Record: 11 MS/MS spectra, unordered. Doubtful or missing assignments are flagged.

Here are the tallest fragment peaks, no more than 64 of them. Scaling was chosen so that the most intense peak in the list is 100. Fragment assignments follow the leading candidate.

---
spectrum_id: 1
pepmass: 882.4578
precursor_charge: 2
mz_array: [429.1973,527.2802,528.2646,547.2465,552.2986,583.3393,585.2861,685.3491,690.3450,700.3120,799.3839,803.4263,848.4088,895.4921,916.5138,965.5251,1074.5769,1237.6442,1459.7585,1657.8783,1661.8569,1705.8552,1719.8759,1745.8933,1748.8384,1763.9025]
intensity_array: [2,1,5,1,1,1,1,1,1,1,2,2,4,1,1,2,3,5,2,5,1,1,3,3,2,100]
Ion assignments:
mz,ion
547.2465,y5
848.4088,y7 +SK(hib)
1074.5769,y9 +IL
1237.6442,y10 +Y
527.2802,b5
690.3450,b6 +Y
803.4263,b7 +I
916.5138,b8 +L
Best candidate: VEAQVYILSK(hib)EEGGR
Confidence: tentative, 40%

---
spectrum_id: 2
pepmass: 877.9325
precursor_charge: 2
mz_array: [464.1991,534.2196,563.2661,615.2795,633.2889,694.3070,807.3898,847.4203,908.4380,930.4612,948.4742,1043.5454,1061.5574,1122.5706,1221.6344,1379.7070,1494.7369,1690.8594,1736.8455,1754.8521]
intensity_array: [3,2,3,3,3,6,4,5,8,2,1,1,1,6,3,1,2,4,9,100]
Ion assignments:
mz,ion
464.1991,y4
563.2661,y5 +V
694.3070,y6 +M
807.3898,y7 +I
908.4380,y8 +T
1122.5706,y9 +K(hib)
1221.6344,y10 +V
1379.7070,y12 +GT
1494.7369,y13 +D
534.2196,b5
633.2889,b6 +V
847.4203,b7 +K(hib)
948.4742,b8 +T
1061.5574,b9 +I
615.2795,b6-H2O
930.4612,b8-H2O
1043.5454,b9-H2O
1754.8521,precursor
Best candidate: M(ox)LDGTVK(hib)TIMVDDSK
Confidence: good, 90%
PTMs: oxidation on M1 and hydroxyisobutyrylation on K7 | Protein's organism: Mus musculus

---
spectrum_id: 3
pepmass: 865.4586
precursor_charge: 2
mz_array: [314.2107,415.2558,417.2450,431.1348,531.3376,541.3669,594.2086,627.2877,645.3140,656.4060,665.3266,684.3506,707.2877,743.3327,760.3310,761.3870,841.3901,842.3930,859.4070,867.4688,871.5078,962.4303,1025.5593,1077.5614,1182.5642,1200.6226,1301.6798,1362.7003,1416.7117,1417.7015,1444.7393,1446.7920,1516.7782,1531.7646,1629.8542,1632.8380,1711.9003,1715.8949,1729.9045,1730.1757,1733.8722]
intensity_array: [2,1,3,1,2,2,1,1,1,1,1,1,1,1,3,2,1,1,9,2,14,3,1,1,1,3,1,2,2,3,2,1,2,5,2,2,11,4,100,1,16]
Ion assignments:
mz,ion
417.2450,y4
871.5078,y8
1200.6226,y11 +DDV
1301.6798,y12 +T
1416.7117,y13 +D
314.2107,b2 +VK(hib)
645.3140,b5 +DTD
760.3310,b6 +D
859.4070,b7 +V
627.2877,b5-H2O
841.3901,b7-H2O
842.3930,b7-NH3
1182.5642,b10-H2O
1729.9045,precursor
Best candidate: VK(hib)DTDDVPMILVGNK
Confidence: good, 90%
PTMs: hydroxyisobutyrylation on K2 | Protein's organism: Mus musculus

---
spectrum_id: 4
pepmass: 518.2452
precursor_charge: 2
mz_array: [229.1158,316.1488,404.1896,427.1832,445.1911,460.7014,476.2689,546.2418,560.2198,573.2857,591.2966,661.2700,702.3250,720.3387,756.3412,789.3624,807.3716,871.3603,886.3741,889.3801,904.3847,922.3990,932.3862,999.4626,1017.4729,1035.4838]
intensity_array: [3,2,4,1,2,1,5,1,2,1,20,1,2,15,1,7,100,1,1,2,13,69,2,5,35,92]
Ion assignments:
mz,ion
476.2689,y3 +K(hib)DK
591.2966,y4 +D
720.3387,y5 +E
807.3716,y6 +S
404.1896,y6^2+
922.3990,y7 +D
229.1158,b2 +LD
316.1488,b3 +S
445.1911,b4 +E
560.2198,b5 +D
889.3801,b7 +K(hib)D
573.2857,y4-H2O
702.3250,y5-H2O
789.3624,y6-H2O
904.3847,y7-H2O
427.1832,b4-H2O
756.3412,b6-H2O
871.3603,b7-H2O
1035.4838,precursor
546.2418,internal SEDK(hib)
Best candidate: LDSEDK(hib)DK
Confidence: good, 90%
PTMs: hydroxyisobutyrylation on K6 | Protein's organism: Mus musculus

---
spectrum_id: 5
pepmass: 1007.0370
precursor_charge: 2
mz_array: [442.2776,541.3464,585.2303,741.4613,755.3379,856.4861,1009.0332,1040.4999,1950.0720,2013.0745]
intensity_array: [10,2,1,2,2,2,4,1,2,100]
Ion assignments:
mz,ion
442.2776,y4
541.3464,y5 +V
741.4613,y7 +SL
856.4861,y8 +D
585.2303,b5-H2O
755.3379,b7-H2O
1040.4999,b9-H2O
2013.0745,precursor
Best candidate: EPM(ox)QTGIK(hib)AVDSLVPIGR
Confidence: speculative, 30%
Not ruled out: EPM(ox)QTGLK(hib)AVDSLVPIGR - speculative, 10%
The I/L forms fit the peaks equally well.

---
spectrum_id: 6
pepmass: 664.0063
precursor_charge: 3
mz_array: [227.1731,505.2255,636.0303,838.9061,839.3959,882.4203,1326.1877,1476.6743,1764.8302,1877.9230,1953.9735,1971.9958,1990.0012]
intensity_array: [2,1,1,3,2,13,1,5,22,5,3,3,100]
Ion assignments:
mz,ion
505.2255,y5
1476.6743,y12
838.9061,y14^2+ +SI
882.4203,y15^2+ +S
227.1731,b2 +II
1990.0012,precursor
Best candidate: IISSIEQK(hib)EENKGGEDK
Confidence: speculative, 20%
Not ruled out: IISSIEQKEENK(hib)GGEDK - speculative, 15%
The fragments leave the site open.

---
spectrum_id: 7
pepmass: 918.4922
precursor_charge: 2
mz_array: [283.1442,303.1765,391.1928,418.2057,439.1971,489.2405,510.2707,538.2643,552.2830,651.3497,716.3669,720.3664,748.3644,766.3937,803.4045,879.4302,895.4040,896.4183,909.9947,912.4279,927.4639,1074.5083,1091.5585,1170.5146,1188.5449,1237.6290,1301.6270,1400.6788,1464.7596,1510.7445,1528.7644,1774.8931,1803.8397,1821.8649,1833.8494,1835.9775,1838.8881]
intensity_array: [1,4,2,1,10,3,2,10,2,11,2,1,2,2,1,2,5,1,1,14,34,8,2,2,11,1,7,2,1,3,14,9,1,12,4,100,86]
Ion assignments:
mz,ion
1091.5585,y9
391.1928,b3 +KFD
909.9947,precursor-NH3^2+
1835.9775,precursor
Best candidate: KFDQLLAEEKNISSK(hib)
Confidence: tentative, 40%

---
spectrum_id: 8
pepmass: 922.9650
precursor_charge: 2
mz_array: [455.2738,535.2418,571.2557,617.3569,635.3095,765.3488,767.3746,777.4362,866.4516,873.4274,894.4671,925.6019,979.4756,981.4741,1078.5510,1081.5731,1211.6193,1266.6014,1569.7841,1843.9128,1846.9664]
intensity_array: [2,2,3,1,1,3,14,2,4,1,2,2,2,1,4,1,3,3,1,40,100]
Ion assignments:
mz,ion
571.2557,y4
767.3746,y6 +PV
866.4516,y7 +V
1211.6193,y9 +MK(hib)
535.2418,b4
765.3488,b6 +VM
979.4756,b7 +K(hib)
1078.5510,b8 +V
Best candidate: YLEEVMK(hib)VPVYC(cam)TK
Confidence: tentative, 40%

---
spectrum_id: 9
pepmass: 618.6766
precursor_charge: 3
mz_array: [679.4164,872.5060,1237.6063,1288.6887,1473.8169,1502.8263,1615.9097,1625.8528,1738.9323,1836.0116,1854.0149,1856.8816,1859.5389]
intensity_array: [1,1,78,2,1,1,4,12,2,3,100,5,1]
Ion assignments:
mz,ion
872.5060,y8
1288.6887,y12
1502.8263,y13 +K(hib)
1615.9097,y14 +L
679.4164,b5
1473.8169,b13
1854.0149,precursor
Best candidate: THLK(hib)ITDSAGHILYAK
Confidence: tentative, 40%

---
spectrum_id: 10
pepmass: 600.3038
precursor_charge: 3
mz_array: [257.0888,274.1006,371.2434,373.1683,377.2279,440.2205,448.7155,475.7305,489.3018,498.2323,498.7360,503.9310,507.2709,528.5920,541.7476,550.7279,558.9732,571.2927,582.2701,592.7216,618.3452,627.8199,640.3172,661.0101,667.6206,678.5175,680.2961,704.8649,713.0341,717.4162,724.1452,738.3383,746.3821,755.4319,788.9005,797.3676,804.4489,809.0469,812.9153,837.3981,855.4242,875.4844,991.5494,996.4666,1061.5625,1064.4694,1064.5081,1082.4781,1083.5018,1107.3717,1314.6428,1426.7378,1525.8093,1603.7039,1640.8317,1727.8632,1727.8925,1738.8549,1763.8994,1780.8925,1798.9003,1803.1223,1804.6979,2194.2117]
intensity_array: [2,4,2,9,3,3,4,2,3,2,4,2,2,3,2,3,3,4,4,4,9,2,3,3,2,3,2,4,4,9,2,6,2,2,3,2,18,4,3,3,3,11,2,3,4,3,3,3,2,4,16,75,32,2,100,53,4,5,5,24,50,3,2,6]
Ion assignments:
mz,ion
489.3018,y4
618.3452,y5 +E
717.4162,y6 +V
804.4489,y7 +S
875.4844,y8 +A
1061.5625,y9 +W
1426.7378,y12 +IDH
1525.8093,y13 +V
1640.8317,y14 +D
1727.8632,y15 +S
274.1006,b3 +ASD
373.1683,b4 +V
738.3383,b7 +IDH
498.2323,b9^2+ +WA
1082.4781,b10 +S
541.7476,b10^2+
704.8649,y12-H2O^2+
855.4242,y15-H2O^2+
1064.4694,b10-H2O
582.2701,b11-H2O^2+
1798.9003,precursor
Best candidate: ASDVIDHWASVEK(hib)AGK
Confidence: good, 85%
PTMs: hydroxyisobutyrylation on K13 | Protein's organism: Mus musculus

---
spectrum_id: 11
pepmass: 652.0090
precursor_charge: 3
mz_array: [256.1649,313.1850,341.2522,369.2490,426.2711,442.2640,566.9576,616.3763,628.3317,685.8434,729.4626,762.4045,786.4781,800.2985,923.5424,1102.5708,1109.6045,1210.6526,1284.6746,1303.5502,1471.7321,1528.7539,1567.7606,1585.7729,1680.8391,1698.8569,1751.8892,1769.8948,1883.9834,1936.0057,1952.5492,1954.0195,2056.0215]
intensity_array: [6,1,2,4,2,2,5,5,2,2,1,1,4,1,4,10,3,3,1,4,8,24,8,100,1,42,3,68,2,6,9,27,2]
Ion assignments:
mz,ion
616.3763,y5
729.4626,y6 +I
786.4781,y7 +G
923.5424,y8 +H
1109.6045,y10 +GE
1210.6526,y11 +T
685.8434,y12^2+ +C(cam)
1471.7321,y13 +T
1528.7539,y14 +G
1585.7729,y15 +G
1698.8569,y16 +L
566.9576,y16^3+
1769.8948,y17 +A
628.3317,y18^3+ +L
256.1649,b3 +ALA
369.2490,b4 +L
426.2711,b5 +G
1567.7606,y15-H2O
1680.8391,y16-H2O
1751.8892,y17-H2O
341.2522,a4
1954.0195,precursor
442.2640,internal GLGK(hib)
Best candidate: ALALGGTC(cam)TGEHGIGLGK(hib)R
Confidence: good, 85%
PTMs: carbamidomethylation on C8 and hydroxyisobutyrylation on K18 | Protein's organism: Mus musculus

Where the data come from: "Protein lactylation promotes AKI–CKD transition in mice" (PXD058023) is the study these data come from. The sample material stems from Mus musculus. The digestion used trypsin. MS used: timsTOF Pro. Fragment peaks have been charge-reduced to 1+ wherever their charge could be determined.